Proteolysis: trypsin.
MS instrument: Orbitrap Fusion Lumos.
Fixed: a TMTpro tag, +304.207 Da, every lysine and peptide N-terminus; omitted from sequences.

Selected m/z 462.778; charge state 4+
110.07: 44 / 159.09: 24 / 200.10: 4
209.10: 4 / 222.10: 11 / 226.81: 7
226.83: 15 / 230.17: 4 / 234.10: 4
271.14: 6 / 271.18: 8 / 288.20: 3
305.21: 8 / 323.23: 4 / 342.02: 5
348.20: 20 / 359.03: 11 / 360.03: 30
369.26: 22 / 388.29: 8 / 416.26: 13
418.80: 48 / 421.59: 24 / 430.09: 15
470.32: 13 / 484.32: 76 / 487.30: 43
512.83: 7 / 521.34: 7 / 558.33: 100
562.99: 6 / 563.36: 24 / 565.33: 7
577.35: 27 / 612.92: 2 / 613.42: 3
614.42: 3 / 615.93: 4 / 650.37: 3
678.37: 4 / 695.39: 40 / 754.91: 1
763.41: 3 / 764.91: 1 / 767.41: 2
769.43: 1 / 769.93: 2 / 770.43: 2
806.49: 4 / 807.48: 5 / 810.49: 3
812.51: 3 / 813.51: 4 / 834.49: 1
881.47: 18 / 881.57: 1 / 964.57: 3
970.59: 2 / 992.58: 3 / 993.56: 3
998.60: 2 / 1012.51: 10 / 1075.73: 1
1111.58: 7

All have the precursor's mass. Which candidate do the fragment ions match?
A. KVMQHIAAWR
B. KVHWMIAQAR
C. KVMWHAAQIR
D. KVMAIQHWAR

C. Matched b and y fragment ions: 6 for A, 5 for B, 13 for C and 6 for D.

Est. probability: 99%
What each peak is: y5 = 558.33, b3²⁺ = 484.32, b2²⁺ = 418.80, imm H = 110.07, y4 = 487.30, y6 = 695.39, b4²⁺ = 577.35, imm W = 159.09, b1²⁺ = 369.26, y6²⁺ = 348.20, y7 = 881.47, y3 = 416.26, y8 = 1012.51, y2-NH3 = 271.18, whole tag = 305.21, y9 = 1111.58, int. AAQ = 271.14, int. HA = 209.10, int. AQ = 200.10, y6-NH3 = 678.37, y2 = 288.20